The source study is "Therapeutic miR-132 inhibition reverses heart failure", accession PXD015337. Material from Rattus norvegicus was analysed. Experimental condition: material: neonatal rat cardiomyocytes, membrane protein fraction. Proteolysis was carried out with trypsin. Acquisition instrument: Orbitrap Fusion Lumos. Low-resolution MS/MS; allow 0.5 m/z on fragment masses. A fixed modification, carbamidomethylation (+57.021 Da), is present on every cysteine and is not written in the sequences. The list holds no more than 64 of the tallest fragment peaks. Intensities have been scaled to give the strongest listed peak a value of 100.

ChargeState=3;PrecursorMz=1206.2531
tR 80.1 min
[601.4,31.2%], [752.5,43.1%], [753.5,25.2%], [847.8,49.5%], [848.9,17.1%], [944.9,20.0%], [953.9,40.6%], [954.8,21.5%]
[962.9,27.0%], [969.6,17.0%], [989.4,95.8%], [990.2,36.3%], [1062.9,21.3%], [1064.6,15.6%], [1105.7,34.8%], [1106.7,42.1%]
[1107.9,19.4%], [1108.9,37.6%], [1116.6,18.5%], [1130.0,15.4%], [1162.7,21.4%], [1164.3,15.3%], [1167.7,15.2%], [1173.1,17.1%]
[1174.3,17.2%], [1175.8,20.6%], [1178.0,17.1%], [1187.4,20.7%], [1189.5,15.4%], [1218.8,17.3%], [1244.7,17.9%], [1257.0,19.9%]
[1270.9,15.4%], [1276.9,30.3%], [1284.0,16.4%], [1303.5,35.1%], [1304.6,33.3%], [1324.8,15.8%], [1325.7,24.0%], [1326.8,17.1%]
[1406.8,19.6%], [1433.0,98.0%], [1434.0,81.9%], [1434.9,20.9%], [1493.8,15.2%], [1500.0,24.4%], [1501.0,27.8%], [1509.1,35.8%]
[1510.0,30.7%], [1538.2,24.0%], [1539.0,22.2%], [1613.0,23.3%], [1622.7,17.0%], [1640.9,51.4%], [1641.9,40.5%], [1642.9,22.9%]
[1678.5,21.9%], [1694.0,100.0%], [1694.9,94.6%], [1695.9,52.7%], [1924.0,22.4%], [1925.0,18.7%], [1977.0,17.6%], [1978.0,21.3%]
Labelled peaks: 601.4 = y5, 1105.7 = y10, 1218.8 = y11 +I, 1694.0 = y15, 847.8 = y15++, 1977.0 = y18 +PSV, 989.4 = y18++, 1062.9 = y19++ +F, 1324.8 = y24++, 969.6 = b9, 1406.8 = b13, 1493.8 = b14 +S, 1640.9 = b15 +F, 1924.0 = b18 +PSV, 962.9 = b18++, 1257.0 = b23++, 1509.1 = b28++, 1678.5 = b31++ +PEI, 1500.0 = b28-H2O++, 1613.0 = b30-H2O++ or a15, 1641.9 = b15 isotope, 1694.9 = y15 isotope, 1925.0 = b18 isotope, 1978.0 = y18 isotope
ID: MPETSTHNAPLNLSFPSVPSYQIGCSSLPEISR - fairly high, 90%
PTMs: only the fixed ones; Molecular formula: C157H246N42O52S2; Precursor mass error: +1.0 ppm; Cleavages seen: 9 of 32; Protein match: Immunity-related GTPase family M protein (Irgm, Q6AYC2); Location: 17-49; Observed mass: 3615.737 Da; Order taken from the database: M1-A9, P10-L13, P16-V18, P19-Q22, G24-L28, P29-I31, S32-R33